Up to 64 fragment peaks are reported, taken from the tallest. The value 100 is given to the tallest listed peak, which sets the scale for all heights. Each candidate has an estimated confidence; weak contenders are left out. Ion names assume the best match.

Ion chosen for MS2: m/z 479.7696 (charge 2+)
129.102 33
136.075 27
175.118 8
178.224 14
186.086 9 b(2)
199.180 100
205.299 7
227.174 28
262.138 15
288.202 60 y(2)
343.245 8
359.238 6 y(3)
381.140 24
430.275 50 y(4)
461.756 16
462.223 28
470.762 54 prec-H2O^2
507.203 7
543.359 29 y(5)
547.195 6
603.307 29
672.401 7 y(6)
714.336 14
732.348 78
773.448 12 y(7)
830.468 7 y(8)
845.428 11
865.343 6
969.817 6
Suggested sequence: QGTELAARL (confidence 99%)
PTMs: none
Precursor mass error: +0.3 ppm
Explained intensity: 33%
Bonds covered: 7 of 8
From protein: 2,4-dienoyl-coA reductase (MSMEG_5124, A0R2I2)
Position in protein: 663-671
Organism: Mycolicibacterium smegmatis

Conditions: The sample derives from Mycolicibacterium smegmatis. Sample conditions: material: cells; genotype: wild type (untagged); time: stationary phase (24 h); medium: Middlebrook 7H9 with 0.2% glycerol and 0.05% Tween 80; extract: anti-FLAG immunoprecipitation eluate. The peptides come from proteins digested with trypsin. Instrument used: Orbitrap Fusion Lumos. Fragmentation used: HCD.